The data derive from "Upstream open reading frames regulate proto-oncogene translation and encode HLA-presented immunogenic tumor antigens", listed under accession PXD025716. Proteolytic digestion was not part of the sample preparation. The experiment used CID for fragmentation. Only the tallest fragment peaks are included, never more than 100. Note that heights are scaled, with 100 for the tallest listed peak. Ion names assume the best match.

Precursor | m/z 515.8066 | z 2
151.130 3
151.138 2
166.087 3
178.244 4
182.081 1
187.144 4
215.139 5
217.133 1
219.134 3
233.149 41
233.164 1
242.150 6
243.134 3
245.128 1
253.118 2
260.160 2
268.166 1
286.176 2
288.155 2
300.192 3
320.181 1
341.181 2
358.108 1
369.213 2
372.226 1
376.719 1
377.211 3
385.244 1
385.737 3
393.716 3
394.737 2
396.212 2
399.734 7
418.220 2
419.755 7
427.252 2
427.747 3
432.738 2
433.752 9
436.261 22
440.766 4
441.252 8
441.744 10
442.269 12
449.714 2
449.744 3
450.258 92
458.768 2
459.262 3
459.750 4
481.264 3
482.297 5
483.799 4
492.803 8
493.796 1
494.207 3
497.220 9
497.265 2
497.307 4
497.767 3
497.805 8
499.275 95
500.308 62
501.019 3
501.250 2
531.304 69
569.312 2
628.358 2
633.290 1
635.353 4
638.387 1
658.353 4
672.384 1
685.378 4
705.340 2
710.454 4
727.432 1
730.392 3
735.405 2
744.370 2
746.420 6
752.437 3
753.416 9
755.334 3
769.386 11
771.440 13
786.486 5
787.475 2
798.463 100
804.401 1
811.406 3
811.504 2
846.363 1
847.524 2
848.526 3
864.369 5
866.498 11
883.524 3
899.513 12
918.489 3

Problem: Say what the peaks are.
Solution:
  233.149 y2 +TL
  500.308 y5 +PGI
  727.432 y7 +NI
  442.269 y8^2 +R
  418.220 b3 +FRN
  531.304 b4 +I
  628.358 b5 +P
  685.378 b6 +G
  798.463 b7 +I
  399.734 b7^2
  899.513 b8 +T
  450.258 b8^2
  215.139 y2-H2O
  385.244 y4-H2O
  482.297 y5-H2O
  441.252 b8-H2O^2
  441.744 b8-NH3^2
  268.166 internal-IPG
  369.213 internal-PGIT

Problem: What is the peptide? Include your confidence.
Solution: FRNIPGITL (confidence 99%)

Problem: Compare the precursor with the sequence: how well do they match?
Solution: A theoretical m/z of 515.8058 puts the error at +1.5 ppm.

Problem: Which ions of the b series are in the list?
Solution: b3, b4, b5, b6, b7 and b8.

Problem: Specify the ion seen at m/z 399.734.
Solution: For m/z 399.734, the assignment is b7^2: the first 7 residues (FRNIPGI), charge 2+.